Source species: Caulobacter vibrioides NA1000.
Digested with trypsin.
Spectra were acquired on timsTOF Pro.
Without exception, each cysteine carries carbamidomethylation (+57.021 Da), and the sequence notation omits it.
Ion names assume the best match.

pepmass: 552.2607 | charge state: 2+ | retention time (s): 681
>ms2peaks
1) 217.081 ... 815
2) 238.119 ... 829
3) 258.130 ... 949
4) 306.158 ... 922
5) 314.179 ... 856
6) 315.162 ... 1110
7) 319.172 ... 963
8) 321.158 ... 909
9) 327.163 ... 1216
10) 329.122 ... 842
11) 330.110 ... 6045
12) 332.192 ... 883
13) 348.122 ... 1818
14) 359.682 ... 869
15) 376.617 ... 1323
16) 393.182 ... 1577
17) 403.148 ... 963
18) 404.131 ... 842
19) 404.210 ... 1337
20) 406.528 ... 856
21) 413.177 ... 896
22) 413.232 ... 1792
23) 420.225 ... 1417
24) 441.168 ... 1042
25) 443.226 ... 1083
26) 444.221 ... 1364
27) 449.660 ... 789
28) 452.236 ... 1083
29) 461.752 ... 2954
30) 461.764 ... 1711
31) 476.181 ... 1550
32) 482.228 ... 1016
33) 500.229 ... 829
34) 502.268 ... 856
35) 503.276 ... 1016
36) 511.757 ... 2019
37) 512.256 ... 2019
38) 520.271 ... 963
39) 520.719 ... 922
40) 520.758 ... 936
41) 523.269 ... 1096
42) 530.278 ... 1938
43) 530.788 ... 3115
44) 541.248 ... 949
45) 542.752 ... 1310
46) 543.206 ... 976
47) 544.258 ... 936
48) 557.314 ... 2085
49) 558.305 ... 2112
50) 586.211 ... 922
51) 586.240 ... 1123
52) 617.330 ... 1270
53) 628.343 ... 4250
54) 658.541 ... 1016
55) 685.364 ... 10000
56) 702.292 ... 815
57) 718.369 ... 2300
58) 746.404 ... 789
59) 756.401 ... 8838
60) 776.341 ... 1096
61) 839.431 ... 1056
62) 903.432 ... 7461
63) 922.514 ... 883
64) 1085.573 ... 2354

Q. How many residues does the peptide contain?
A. 12 residues in total.

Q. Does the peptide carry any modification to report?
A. Yes, the peptide carries oxidation on M3.

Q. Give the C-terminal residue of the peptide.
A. K, lysine.

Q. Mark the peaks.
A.
y3 +QGK: 332.192
y7: 628.343
y8 +G: 685.364
y9 +A: 756.401
y10 +M[+15.9949]: 903.432
b3 +EAM[+15.9949]: 348.122
b5 +AG: 476.181
y3-NH3: 315.162
y7-NH3²⁺: 306.158
b3-H2O: 330.110

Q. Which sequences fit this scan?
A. EAM[+15.9949]AGAGPAQGK (near certain, 99%)

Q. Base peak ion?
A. Peak m/z 685.364 -> y8: the last 8 residues (GAGPAQGK), charge 1+.